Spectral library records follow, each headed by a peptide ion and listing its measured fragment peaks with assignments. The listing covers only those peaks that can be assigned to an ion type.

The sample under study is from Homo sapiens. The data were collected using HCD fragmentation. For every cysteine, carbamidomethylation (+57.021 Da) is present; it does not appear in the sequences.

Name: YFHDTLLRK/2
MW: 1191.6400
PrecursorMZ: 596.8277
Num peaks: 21
110.072 869 imm(H)
120.081 203 imm(F)
129.103 206 y1-H2O
130.087 94 y1-NH3
136.076 419 imm(Y)
147.113 184 y1
253.094 171 int HD
283.145 272 a2
285.136 75 int FH
303.215 44 y2
311.141 49 b2
430.189 51 b3-H2O
432.756 82 y7-H2O²⁺
441.763 999 y7²⁺
448.200 180 b3
515.300 238 y8²⁺
563.225 54 b4
587.821 84 prec-H2O²⁺
630.430 223 y5
745.458 435 y6
882.519 287 y7
Estimated confidence: almost certain, 99%

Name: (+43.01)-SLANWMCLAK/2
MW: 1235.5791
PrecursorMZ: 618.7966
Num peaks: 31
129.102 188 y1-H2O
130.086 118 y1-NH3
147.113 226 y1
157.134 113 int LA-CO
159.092 154 imm(W)
185.129 91 int LA
201.123 284 y2-NH3
218.150 310 y2
226.119 999 b2-H2O
244.129 221 b2
246.128 97 int CL-CO
273.135 102 int NW-CO
274.123 118 int CL
292.078 161 int MC
301.130 205 int NW
315.167 202 b3
318.128 77 int WM
331.235 194 y3
345.159 199 int CLA
372.168 127 int ANW
405.162 136 int MCL
432.172 140 int NWM
478.159 153 int WMC
491.265 463 y4
592.205 102 int NWMC
615.293 80 b5
622.305 396 y5
808.386 241 y6
905.407 95 y7-NH3
922.427 289 y7
993.465 276 y8
Estimated confidence: almost certain, 99%